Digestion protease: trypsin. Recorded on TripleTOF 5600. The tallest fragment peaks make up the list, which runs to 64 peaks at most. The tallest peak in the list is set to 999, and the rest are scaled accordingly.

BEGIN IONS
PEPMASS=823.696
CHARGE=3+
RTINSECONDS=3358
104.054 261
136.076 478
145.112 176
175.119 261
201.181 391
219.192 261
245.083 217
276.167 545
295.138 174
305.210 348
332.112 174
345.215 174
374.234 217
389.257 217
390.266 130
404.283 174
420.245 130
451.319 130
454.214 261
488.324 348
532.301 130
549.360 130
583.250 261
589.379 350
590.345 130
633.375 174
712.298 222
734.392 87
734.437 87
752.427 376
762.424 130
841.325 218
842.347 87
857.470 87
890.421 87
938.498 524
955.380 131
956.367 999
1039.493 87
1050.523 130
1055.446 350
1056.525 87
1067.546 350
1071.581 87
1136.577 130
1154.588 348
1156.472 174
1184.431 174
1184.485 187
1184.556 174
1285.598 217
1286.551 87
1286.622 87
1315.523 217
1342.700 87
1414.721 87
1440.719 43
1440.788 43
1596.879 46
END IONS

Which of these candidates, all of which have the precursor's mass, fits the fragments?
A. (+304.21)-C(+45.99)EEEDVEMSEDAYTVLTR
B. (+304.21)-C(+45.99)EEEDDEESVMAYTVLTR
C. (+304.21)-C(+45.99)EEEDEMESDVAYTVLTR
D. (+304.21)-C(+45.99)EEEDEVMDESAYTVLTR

A, peptide (+304.21)-C(+45.99)EEEDVEMSEDAYTVLTR. In terms of matched b and y ions, the counts are 17 for A, 10 for B, 10 for C and 14 for D.

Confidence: very strong
Assigned peaks:
immonium M 104.054
immonium Y 136.076
y1+ 175.119
y2+ 276.167
SED internal 332.112
y3+ 389.257
b1+ 454.214
y4+ 488.324
b2+ 583.250
b3+ 712.298
y6+ 752.427
b4+ 841.325
y8+ 938.498
b5+ 956.367
y9-NH3+ 1050.523
b6+ 1055.446
y9+ 1067.546
y10-H2O+ 1136.577
y10+ 1154.588
b7+ 1184.485
y11+ 1285.598
b8+ 1315.523